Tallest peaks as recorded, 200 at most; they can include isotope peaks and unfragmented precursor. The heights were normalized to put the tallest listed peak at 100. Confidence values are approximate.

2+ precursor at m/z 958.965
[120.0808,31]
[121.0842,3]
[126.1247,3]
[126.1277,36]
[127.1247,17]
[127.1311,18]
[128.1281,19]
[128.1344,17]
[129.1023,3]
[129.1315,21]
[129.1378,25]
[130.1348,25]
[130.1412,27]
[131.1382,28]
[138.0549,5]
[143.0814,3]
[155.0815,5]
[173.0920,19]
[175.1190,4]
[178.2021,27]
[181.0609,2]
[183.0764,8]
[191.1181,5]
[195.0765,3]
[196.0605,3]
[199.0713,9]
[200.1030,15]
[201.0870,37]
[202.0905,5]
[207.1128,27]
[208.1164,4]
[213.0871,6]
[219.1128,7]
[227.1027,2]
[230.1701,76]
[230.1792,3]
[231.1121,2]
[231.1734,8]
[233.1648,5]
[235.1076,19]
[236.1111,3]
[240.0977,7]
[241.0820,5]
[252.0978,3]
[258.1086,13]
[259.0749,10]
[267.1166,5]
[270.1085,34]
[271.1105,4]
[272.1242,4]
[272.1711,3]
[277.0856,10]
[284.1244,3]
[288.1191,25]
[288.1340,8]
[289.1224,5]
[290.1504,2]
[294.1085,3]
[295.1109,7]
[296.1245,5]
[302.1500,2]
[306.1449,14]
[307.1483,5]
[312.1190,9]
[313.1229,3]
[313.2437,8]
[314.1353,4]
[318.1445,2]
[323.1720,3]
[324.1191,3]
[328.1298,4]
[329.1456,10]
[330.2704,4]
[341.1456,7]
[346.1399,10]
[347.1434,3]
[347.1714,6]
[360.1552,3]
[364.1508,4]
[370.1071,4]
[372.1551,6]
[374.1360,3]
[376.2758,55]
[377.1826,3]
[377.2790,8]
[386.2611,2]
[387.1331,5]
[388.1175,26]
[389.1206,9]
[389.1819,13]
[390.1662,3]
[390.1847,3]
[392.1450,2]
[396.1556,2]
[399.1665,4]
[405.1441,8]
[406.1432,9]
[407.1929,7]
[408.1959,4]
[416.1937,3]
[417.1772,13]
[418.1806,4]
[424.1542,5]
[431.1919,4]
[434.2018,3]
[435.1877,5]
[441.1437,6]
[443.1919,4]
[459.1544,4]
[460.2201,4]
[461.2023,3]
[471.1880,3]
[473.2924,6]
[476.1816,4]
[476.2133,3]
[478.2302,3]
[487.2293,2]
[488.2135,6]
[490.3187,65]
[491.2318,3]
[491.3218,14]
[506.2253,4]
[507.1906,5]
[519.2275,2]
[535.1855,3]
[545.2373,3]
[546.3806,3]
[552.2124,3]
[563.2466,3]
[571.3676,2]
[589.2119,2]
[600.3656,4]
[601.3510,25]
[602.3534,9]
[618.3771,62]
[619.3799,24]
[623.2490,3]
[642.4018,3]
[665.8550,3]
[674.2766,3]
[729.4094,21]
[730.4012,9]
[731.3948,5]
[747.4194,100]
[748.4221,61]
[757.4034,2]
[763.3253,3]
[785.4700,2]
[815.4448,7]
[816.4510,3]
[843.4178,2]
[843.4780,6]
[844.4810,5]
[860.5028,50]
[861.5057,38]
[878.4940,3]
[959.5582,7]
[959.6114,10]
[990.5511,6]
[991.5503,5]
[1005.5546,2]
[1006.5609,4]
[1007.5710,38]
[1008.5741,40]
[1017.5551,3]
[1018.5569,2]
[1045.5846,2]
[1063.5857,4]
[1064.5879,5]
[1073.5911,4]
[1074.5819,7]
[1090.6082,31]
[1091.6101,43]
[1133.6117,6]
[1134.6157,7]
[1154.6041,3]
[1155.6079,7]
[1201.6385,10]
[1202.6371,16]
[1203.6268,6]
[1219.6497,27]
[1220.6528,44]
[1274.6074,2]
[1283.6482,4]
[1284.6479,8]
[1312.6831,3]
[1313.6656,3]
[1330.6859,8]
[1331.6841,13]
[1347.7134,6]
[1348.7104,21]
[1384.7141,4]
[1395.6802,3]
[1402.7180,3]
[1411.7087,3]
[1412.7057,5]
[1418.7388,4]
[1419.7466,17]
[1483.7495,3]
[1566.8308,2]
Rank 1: AESFAQEM[Oxidation]FIEQNK[TMT6plex] (confident, 99%)
Calculated monoisotopic mass: 1915.9189 Da; Explained intensity: 70%; Bonds covered: 12 of 13; Source protein: Shootin-1 (Shtn1, Q8K2Q9); Position in protein: 231-244
Assigned peaks: 120.0808 (imm F), 121.0842 (imm F iso1), 126.1247 (reporter), 126.1277 (reporter), 127.1247 (reporter), 127.1311 (reporter), 128.1281 (reporter), 128.1344 (reporter), 129.1315 (reporter), 129.1378 (reporter), 130.1348 (reporter), 130.1412 (reporter), 131.1382 (reporter), 173.0920 (a2), 183.0764 (b2-H2O), 191.1181 (int(FA-CO)), 200.1030 (int(AQ)), 201.0870 (b2), 202.0905 (b2 iso1), 207.1128 (int(SF-CO)), 208.1164 (int(SF-CO) iso1), 219.1128 (int(FA)), 230.1701 (whole tag), 231.1734 (whole tag iso1), 235.1076 (int(SF)), 236.1111 (int(SF) iso1), 240.0977 (int(QE-H2O)), 258.1086 (int(QE)), 259.0749 (int(EM[Oxidation]-H2O)), 267.1166 (int(M[Oxidation]F-CO)), 270.1085 (b3-H2O), 271.1105 (b3-H2O iso1), 277.0856 (int(EM[Oxidation])), 288.1191 (b3), 288.1340 (int(SFA-H2O)), 289.1224 (b3 iso1), 295.1109 (int(M[Oxidation]F)), 306.1449 (int(SFA)), 307.1483 (int(SFA) iso1), 329.1456 (int(AQE)), 346.1399 (int(ESF-H2O)), 347.1434 (int(ESF-H2O) iso1), 347.1714 (int(FAQ)), 364.1508 (int(ESF)), 376.2758 (y1), 377.2790 (y1 iso1), 387.1331 (int(QEM[Oxidation]-H2O)), 405.1441 (int(QEM[Oxidation])), 406.1432 (int(EM[Oxidation]F-H2O)), 407.1929 (a4), 408.1959 (int(M[Oxidation]FI)), 417.1772 (b4-H2O), 418.1806 (b4-H2O iso1), 424.1542 (int(EM[Oxidation]F)), 434.2018 (int(SFAQ)), 435.1877 (b4), 473.2924 (y2-NH3), 476.1816 (int(AQEM[Oxidation])), 476.2133 (int(FAQE)), 478.2302 (a5), 488.2135 (b5-H2O), 490.3187 (y2), 491.3218 (y2 iso1), 506.2253 (b5), 552.2124 (int(QEM[Oxidation]F)), 600.3656 (y3-H2O), 601.3510 (y3-NH3), 602.3534 (y3-NH3 iso1), 618.3771 (y3), 619.3799 (y3 iso1), 729.4094 (y4-H2O), 747.4194 (y4), 748.4221 (y4 iso1), 763.3253 (b7), 843.4780 (y5-NH3), 844.4810 (y5-NH3 iso1), 860.5028 (y5), 861.5057 (y5 iso1), 990.5511 (y6-NH3), 991.5503 (y6-NH3 iso1), 1007.5710 (y6), 1008.5741 (y6 iso1), 1090.6082 (y7-CH4SO), 1154.6041 (y7), 1219.6497 (y8-CH4SO), 1283.6482 (y8), 1347.7134 (y9-CH4SO), 1411.7087 (y9), 1412.7057 (y9 iso1), 1418.7388 (y10-CH4SO)

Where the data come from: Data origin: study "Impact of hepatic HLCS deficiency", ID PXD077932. Source species: Mus musculus. Digestion was done with trypsin. Run on Orbitrap Fusion Lumos, fragmented with HCD.